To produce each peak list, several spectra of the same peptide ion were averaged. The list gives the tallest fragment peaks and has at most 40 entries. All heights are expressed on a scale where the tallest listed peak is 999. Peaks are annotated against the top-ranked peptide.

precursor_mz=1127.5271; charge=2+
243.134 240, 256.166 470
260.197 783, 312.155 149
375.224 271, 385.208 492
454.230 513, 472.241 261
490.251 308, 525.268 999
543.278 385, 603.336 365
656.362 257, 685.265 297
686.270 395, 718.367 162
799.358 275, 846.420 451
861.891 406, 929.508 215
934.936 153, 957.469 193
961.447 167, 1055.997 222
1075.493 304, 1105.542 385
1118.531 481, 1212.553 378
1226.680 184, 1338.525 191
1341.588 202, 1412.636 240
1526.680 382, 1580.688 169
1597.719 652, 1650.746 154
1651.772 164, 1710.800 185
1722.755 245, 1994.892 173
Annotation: 260.197: y2 +LK | 375.224: y3 +D | 490.251: y4 +D | 603.336: y5 +I | 718.367: y6 +D | 846.420: y8 +GA | 961.447: y9 +D | 1075.493: y10 +N | 1212.553: y11 +H | 1341.588: y12 +E | 1412.636: y13 +A | 1526.680: y14 +N | 1597.719: y15 +A | 799.358: y15^2+ | 1710.800: y16 +I | 934.936: y18^2+ +SA | 1994.892: b19 | 472.241: y4-H2O | 1580.688: y15-NH3 | 1118.531: precursor-H2O^2+ | 256.166: internal AIA
Rank 1: VLE(+43.99)SAIANAEHNDGADIDDLK, firm, 99%
PTMs: carboxylation on E3; Protein match: Large ribosomal subunit protein uL22 (rplV, P61175); Protein positions: 50-70; Order not fixed by the main ion series: V1-E3, S4-A5, G14-A15, L20-K21

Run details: The sample comes from Escherichia coli. Note that fragmentation was by HCD.